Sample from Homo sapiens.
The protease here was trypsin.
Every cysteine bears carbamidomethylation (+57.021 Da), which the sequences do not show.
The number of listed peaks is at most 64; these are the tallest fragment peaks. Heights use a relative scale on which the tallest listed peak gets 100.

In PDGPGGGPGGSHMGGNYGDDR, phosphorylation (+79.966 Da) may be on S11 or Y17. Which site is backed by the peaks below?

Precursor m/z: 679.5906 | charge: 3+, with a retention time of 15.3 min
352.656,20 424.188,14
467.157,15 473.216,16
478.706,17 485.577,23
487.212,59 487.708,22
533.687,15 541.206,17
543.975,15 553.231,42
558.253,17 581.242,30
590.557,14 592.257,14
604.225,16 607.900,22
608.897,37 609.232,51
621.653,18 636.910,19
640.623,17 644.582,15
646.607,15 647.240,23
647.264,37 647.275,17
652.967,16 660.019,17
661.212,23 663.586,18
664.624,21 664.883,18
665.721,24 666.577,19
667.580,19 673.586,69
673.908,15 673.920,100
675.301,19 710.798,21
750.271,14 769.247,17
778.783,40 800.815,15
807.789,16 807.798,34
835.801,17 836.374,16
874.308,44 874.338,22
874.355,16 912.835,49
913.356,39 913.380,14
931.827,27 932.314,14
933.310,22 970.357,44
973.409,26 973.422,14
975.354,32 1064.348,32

For b12²⁺ at 487.212, b14²⁺ at 581.242 and y9 at 1064.348, Y17 gives a match and placement on S11 gives none. The modification resides on Y17; written in full, PDGPGGGPGGSHMGGNY[Phospho]GDDR.

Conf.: 99%
Fragment annotation: y8 = 933.310, y8²⁺ = 467.157, y9 = 1064.348, y14²⁺ = 750.271, y15²⁺ = 778.783, y17²⁺ = 835.801, y19²⁺ = 912.835, y19³⁺ = 608.897, y20²⁺ = 970.357, y20³⁺ = 647.240, b5 = 424.188, b12 = 973.409, b12²⁺ = 487.212, b14²⁺ = 581.242, b19²⁺ = 874.308, b20²⁺ = 931.827, b18-H2O²⁺ = 807.789, p-H2O³⁺ = 673.586, p-NH3³⁺ = 673.920, y19³⁺ isotope = 609.232